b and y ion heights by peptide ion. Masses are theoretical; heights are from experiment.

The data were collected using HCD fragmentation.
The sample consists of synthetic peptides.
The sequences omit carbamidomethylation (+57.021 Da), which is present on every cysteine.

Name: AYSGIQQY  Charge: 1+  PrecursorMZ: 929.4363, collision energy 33
182.081 : 1.00 [y1]
235.108 : 0.67 [b2]
310.140 : 0.46 [y2]
322.140 : 0.24 [b3]
379.161 : 0.94 [b4]
438.198 : 0.33 [y3]
492.245 : 0.76 [b5]
620.304 : 0.26 [b6]

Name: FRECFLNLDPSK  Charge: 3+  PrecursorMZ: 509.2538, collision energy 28
147.113 : 0.06 [y1]
234.145 : 0.06 [y2]
297.129 : 0.07 [b4++]
304.177 : 0.04 [b2]
331.198 : 0.79 [y3]
337.179 : 0.04 [y6++]
370.663 : 0.13 [b5++]
393.721 : 0.03 [y7++]
427.205 : 0.07 [b6++]
433.219 : 0.03 [b3]
446.225 : 0.22 [y4]
484.226 : 0.03 [b7++]
540.768 : 0.04 [b8++]
559.309 : 0.30 [y5]
593.250 : 0.38 [b4]
673.352 : 1.00 [y6]
740.318 : 0.95 [b5]
786.436 : 0.17 [y7]
853.403 : 0.18 [b6]
933.504 : 0.01 [y8]
967.445 : 0.13 [b7]

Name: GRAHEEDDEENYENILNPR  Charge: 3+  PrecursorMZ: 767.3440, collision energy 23
272.172 : 1.00 [y2]
386.215 : 0.79 [y3]
422.226 : 0.05 [b4]
455.686 : 0.16 [b8++]
499.299 : 0.74 [y4]
509.769 : 0.05 [y8++]
520.207 : 0.21 [b9++]
566.791 : 0.05 [y9++]
584.729 : 0.42 [b10++]
612.383 : 0.21 [y5]
641.750 : 0.79 [b11++]
723.282 : 0.79 [b12++]
726.426 : 0.63 [y6]
787.803 : 0.79 [b13++]
844.825 : 0.63 [b14++]
855.468 : 0.58 [y7]
901.367 : 0.89 [b15++]
910.365 : 0.05 [b8]
957.909 : 0.74 [b16++]
1014.930 : 1.00 [b17++]
1018.532 : 0.26 [y8]
1039.408 : 0.11 [b9]
1132.575 : 0.16 [y9]
1168.450 : 0.11 [b10]
1282.493 : 0.11 [b11]

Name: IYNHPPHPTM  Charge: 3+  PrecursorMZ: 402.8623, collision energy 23
150.058 : 0.07 [y1]
251.106 : 0.03 [y2]
264.632 : 0.02 [b4++]
277.155 : 0.02 [b2]
340.165 : 0.07 [y6++]
348.159 : 0.18 [y3]
391.198 : 0.03 [b3]
408.695 : 0.07 [y7++]
430.214 : 0.09 [b7++]
465.716 : 0.20 [y8++]
528.257 : 0.03 [b4]
529.264 : 0.07 [b9++]
547.248 : 1.00 [y9++]
582.270 : 0.01 [y5]
679.323 : 0.21 [y6]
816.382 : 0.02 [y7]
859.421 : 0.02 [b7]

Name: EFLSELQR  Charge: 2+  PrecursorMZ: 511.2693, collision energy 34
175.119 : 0.14 [y1]
277.118 : 0.15 [b2]
303.178 : 0.10 [y2]
416.262 : 0.27 [y3]
545.304 : 0.25 [y4]
632.336 : 1.00 [y5]
745.420 : 0.46 [y6]
892.489 : 0.02 [y7]

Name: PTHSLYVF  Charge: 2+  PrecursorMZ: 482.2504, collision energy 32
166.086 : 1.00 [y1]
199.108 : 0.02 [b2]
265.155 : 0.18 [y2]
268.645 : 0.08 [b5++]
350.177 : 0.06 [b6++]
423.199 : 0.26 [b4]
536.283 : 0.53 [b5]
699.346 : 0.84 [b6]
798.414 : 0.11 [b7]

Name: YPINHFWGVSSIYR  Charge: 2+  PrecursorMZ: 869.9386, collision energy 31
175.119 : 0.33 [y1]
261.123 : 0.26 [b2]
338.182 : 0.07 [y2]
374.207 : 0.08 [b3]
488.250 : 0.10 [b4]
625.330 : 0.51 [y5]
626.317 : 0.33 [y10++]
683.339 : 0.37 [y11++]
772.378 : 0.30 [b6]
781.420 : 0.54 [y7]
788.407 : 0.83 [y13++]
958.457 : 0.08 [b7]
967.500 : 1.00 [y8]
1114.547 : 1.00 [b9]
1251.627 : 0.30 [y10]
1365.670 : 0.48 [y11]
1478.754 : 0.09 [y12]

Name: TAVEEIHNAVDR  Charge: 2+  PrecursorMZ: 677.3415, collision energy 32
173.092 : 0.69 [b2]
175.119 : 0.34 [y1]
272.160 : 0.22 [b3]
290.146 : 0.08 [y2]
356.180 : 0.17 [y6++]
389.214 : 0.06 [y3]
401.203 : 0.14 [b4]
412.722 : 0.09 [y7++]
460.251 : 0.16 [y4]
477.244 : 0.10 [y8++]
530.246 : 0.19 [b5]
541.765 : 0.27 [y9++]
574.294 : 0.51 [y5]
591.299 : 0.47 [y10++]
626.818 : 0.13 [y11++]
643.330 : 0.04 [b6]
711.353 : 1.00 [y6]
780.389 : 0.06 [b7]
824.437 : 0.47 [y7]
894.432 : 0.04 [b8]
953.480 : 0.42 [y8]
965.469 : 0.03 [b9]
1082.522 : 0.58 [y9]
1179.564 : 0.03 [b11]
1181.591 : 0.19 [y10]
1252.628 : 0.03 [y11]

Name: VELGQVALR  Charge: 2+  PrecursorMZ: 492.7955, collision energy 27
175.119 : 0.04 [y1]
229.118 : 0.63 [b2]
288.203 : 0.03 [y2]
293.687 : 0.02 [y5++]
342.202 : 0.05 [b3]
359.240 : 0.11 [y3]
378.740 : 0.08 [y7++]
399.224 : 0.01 [b4]
443.261 : 0.01 [y8++]
458.309 : 0.14 [y4]
527.282 : 0.01 [b5]
586.367 : 0.09 [y5]
626.351 : 0.03 [b6]
643.389 : 0.59 [y6]
756.473 : 1.00 [y7]
885.515 : 0.17 [y8]

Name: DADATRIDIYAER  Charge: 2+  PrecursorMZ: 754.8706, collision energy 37
175.119 : 0.62 [y1]
187.071 : 0.19 [b2]
302.098 : 0.29 [b3]
304.162 : 0.05 [y2]
373.135 : 0.07 [b4]
375.199 : 0.08 [y3]
474.183 : 0.03 [b5]
518.283 : 0.04 [y8++]
538.262 : 0.15 [y4]
568.807 : 0.05 [y9++]
604.325 : 1.00 [y10++]
630.284 : 0.09 [b6]
651.346 : 0.64 [y5]
661.839 : 0.06 [y11++]
697.357 : 0.69 [y12++]
743.368 : 0.11 [b7]
766.373 : 0.31 [y6]
858.395 : 0.57 [b8]
879.457 : 0.32 [y7]
971.479 : 0.23 [b9]
1134.543 : 0.14 [b10]
1205.580 : 0.08 [b11]
1334.622 : 0.12 [b12]

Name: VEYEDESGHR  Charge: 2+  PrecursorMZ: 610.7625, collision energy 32
229.118 : 0.59 [b2]
369.199 : 0.10 [y3]
456.231 : 0.17 [y4]
496.707 : 0.31 [y8++]
561.228 : 0.17 [y9++]
585.274 : 0.11 [y5]
700.301 : 0.26 [y6]
829.344 : 0.20 [y7]
992.407 : 1.00 [y8]
1121.449 : 0.20 [y9]

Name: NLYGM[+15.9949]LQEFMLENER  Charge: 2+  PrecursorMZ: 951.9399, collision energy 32
175.119 : 0.28 [y1]
228.134 : 0.72 [b2]
304.162 : 0.10 [y2]
391.198 : 0.46 [b3]
418.204 : 0.44 [y3]
448.219 : 0.14 [b4]
547.247 : 0.55 [y4]
595.254 : 0.10 [b5]
660.331 : 0.57 [y5]
708.339 : 0.07 [b6]
791.372 : 0.54 [y6]
938.440 : 0.86 [y7]
1067.483 : 0.98 [y8]
1112.508 : 0.04 [b9]
1195.541 : 1.00 [y9]
1243.549 : 0.04 [b10]
1308.625 : 0.69 [y10]
1455.661 : 0.09 [y11]
1512.682 : 0.45 [y12]
1675.745 : 0.15 [y13]

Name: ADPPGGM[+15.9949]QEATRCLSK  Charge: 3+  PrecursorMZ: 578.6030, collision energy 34
147.113 : 0.22 [y1]
187.071 : 0.12 [b2]
234.145 : 0.10 [y2]
284.124 : 0.04 [b3]
347.229 : 0.02 [y3]
418.226 : 0.05 [y7++]
546.777 : 0.05 [y9++]
620.295 : 0.04 [y10++]
648.805 : 0.04 [y11++]
677.316 : 0.22 [y12++]
725.842 : 1.00 [y13++]
764.408 : 0.05 [y6]
774.369 : 0.30 [y14++]
835.445 : 0.07 [y7]
1092.547 : 0.02 [y9]